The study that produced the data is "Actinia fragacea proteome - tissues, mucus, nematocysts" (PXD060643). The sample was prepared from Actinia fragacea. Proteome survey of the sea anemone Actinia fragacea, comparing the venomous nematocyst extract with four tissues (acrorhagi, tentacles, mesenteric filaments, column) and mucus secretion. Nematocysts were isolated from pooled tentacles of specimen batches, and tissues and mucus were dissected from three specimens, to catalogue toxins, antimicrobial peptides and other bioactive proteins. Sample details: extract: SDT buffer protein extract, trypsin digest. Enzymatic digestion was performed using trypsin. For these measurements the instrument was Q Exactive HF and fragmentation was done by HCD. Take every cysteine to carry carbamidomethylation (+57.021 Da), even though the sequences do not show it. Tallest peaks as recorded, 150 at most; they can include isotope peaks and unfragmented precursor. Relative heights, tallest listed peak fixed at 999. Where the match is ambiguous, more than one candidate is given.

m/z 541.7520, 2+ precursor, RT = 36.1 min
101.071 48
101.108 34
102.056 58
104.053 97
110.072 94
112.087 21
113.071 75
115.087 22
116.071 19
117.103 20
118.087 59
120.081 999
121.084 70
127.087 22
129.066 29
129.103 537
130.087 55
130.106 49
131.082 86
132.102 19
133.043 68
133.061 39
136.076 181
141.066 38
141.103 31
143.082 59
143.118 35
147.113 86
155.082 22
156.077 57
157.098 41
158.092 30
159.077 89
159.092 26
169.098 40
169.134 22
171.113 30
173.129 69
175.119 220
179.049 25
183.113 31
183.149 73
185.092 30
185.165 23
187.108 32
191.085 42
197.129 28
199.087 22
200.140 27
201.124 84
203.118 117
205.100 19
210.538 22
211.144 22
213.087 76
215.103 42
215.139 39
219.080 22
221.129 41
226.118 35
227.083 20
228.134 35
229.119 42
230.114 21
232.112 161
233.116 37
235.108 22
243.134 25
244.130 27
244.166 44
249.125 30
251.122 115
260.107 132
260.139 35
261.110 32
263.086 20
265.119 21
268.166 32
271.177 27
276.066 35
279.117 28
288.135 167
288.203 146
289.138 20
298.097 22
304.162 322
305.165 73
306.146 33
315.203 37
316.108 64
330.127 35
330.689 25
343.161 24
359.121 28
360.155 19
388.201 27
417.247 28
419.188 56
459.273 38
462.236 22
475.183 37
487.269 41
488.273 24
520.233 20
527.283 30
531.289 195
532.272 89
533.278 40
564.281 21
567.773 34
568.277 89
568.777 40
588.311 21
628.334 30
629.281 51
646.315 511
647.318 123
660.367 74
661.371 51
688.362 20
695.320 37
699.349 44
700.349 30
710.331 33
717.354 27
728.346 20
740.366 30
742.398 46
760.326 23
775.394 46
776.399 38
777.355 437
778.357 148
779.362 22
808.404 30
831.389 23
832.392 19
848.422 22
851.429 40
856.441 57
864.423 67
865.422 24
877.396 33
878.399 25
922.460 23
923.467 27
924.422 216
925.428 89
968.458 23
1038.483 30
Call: GTFMDNELR 0.99
Modifications: none
Chemical formula: C45H71N13O16S
Theoretical neutral mass: 1081.4862 Da
Precursor neutral mass: 1081.489 Da
Interpreted peaks: {"175.12": "y1 +R", "288.20": "y2 +L", "417.25": "y3 +E", "531.29": "y4 +N", "646.32": "y5 +D", "777.36": "y6 +M", "924.42": "y7 +F", "159.08": "b2 +GT", "306.15": "b3 +F", "158.09": "y1-17", "271.18": "y2-17", "760.33": "y6-17", "141.07": "b2-18", "288.14": "b3-18", "131.08": "a2", "215.14": "internal-EL-28", "221.13": "internal-TF-28", "243.13": "internal-EL", "249.13": "internal-TF", "251.12": "internal-FM-28", "279.12": "internal-FM", "359.12": "internal-DNE", "102.06": "imm(E)", "104.05": "imm(M)", "112.09": "imm(R-17)", "120.08": "imm(F)", "121.08": "imm(F) iso1", "289.14": "b3-18 iso1", "647.32": "y5 iso1", "778.36": "y6 iso1", "779.36": "y6 iso2", "925.43": "y7 iso1"}